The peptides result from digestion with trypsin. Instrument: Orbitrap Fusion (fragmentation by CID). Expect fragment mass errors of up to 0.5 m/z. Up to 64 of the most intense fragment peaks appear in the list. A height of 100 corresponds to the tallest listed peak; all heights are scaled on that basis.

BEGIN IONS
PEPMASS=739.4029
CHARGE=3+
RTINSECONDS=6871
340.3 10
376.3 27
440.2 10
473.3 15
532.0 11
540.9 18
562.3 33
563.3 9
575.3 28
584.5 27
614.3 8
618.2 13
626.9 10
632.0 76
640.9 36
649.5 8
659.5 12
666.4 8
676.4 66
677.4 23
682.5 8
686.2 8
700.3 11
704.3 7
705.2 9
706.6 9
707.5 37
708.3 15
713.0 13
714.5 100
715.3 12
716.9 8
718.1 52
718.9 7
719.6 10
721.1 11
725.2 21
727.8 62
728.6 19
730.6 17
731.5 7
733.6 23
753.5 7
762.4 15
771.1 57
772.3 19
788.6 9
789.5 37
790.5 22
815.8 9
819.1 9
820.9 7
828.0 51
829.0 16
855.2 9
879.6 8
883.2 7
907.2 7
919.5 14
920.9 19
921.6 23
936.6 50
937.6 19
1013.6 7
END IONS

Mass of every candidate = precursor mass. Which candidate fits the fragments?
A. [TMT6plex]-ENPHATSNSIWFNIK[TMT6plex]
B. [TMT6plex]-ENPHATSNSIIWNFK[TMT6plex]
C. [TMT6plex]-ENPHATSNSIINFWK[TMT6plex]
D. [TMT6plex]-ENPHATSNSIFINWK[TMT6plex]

[TMT6plex]-ENPHATSNSIFINWK[TMT6plex], candidate D. b and y ions matched in the spectrum: 12 for A, 12 for B, 13 for C and 17 for D.

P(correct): 99%
Peaks accounted for: 714.5 -> b11²⁺; 632.0 -> b10-H2O²⁺; 676.4 -> y3; 771.1 -> b12²⁺; 828.0 -> b13²⁺; 936.6 -> y5; 789.5 -> y4; 640.9 -> b10²⁺; 562.3 -> y2; 584.5 -> b9²⁺; 376.3 -> y1; 677.4 -> y3 isotope; 733.6 -> p-H2O³⁺; 790.5 -> y4 isotope; 937.6 -> y5 isotope; 540.9 -> b8²⁺; 473.3 -> b2; 919.5 -> y5-NH3; 532.0 -> b8-H2O²⁺; 563.3 -> y2 isotope; 819.1 -> b13-H2O²⁺; 879.6 -> b6